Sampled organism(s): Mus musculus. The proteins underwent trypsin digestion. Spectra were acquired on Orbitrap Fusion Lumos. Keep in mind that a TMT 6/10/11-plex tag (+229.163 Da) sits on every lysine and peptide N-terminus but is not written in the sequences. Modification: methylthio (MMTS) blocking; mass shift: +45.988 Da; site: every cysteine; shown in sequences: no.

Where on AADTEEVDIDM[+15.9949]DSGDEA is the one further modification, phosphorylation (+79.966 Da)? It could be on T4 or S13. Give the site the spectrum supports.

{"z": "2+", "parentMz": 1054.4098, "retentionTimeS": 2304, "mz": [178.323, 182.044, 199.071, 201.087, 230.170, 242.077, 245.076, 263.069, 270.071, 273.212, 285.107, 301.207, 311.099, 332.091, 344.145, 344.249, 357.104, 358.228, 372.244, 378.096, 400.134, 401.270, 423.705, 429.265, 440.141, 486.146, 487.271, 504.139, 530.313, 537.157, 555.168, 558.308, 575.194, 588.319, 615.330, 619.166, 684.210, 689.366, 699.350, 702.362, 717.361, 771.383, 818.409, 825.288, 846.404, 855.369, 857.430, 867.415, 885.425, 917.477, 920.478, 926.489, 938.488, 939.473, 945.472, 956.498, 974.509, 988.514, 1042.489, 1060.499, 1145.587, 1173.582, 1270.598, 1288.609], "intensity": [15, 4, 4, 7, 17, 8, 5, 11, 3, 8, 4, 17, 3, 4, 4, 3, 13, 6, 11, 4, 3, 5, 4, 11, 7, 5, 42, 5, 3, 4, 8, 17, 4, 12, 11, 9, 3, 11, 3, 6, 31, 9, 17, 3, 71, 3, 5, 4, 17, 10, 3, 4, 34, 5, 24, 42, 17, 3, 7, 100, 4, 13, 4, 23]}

S13 fits b5 at 717.361, b6 at 846.404 and b8 at 1060.499; the alternative, T4, fails to. The modified residue is S13: AADTEEVDIDM[+15.9949]DS[+79.9663]GDEA.

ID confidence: near certain
Annotated peaks:
  301.21 b1
  372.24 b2
  487.27 b3
  588.32 b4
  717.36 b5
  846.40 b6
  945.47 b7
  1060.50 b8
  1173.58 b9
  1288.61 b10
  201.09 y2-H2O
  575.19 y6-H3PO4
  699.35 b5-H2O
  1042.49 b8-H2O
  1270.60 b10-H2O
  273.21 a1
  344.25 a2
  689.37 a5
  818.41 a6
  917.48 a7
  1145.59 a9
  245.08 int DE
  263.07 int DM[+15.9949]
  344.15 int EVD
  378.10 int DM[+15.9949]D
  230.17 whole tag